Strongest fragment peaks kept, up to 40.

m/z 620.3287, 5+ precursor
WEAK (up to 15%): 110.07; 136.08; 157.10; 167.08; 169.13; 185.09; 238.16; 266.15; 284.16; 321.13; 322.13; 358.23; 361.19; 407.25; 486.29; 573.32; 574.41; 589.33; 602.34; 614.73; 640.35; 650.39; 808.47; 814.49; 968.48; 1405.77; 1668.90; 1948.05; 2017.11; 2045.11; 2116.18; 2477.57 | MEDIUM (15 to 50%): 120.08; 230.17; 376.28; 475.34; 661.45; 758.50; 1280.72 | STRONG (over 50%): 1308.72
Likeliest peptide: (+229.16)-QQSFC(+57.02)AK(+229.16)PPPS(+79.97)PLS(+79.97)PVPSVVK(+229.16) (firm, 99%)
Mods: a TMT 6/10/11-plex tag on the N-terminus, carbamidomethylation on C5, a TMT 6/10/11-plex tag on K7, phosphorylation on S11, phosphorylation on S14 and a TMT 6/10/11-plex tag on K21
Calculated mass: 3096.6093 Da
Share of listed intensity explained: 73%
Cleavages seen: 10 of 20
From protein: Ras-associated and pleckstrin homology domains-containing protein 1 (RAPH1, Q70E73)
Position in protein: 843-863
Species: Homo sapiens
Residues the ladder does not order: F4-K7, P9-V16
Marked peaks: 120.08: immonium F | 157.10: internal PS-28 | 167.08: internal PS-18 | 185.09: internal PS | 230.17: tag ion | 266.15: internal VPS-18 | 284.16: internal VPS | 358.23: b(1) | 376.28: y(1) | 475.34: y(2) | 486.29: b(2) | 573.32: b(3) | 574.41: y(3) | 589.33: internal C(+57.02)AK(+229.16) | 661.45: y(4) | 758.50: y(5) | 1280.72: a(7) | 1308.72: b(7) | 1405.77: b(8) | 1668.90: b(11)-98

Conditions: The sample is from Homo sapiens. Sample details: strain: iPSC line with NKX2-1 GFP and SFTPC tdTomato reporters; material: iPSC-derived alveolar epithelial type 2 cells; genotype: doxycycline-inducible KRAS G12D in AAVS1; extract: phosphopeptide enrichment; tmt mix: doxycycline vs vehicle. The protein sample was treated with trypsin for digestion. Instrument for these spectra: Q Exactive HF-X. Charge deconvolution was applied to those fragments whose charge was readable.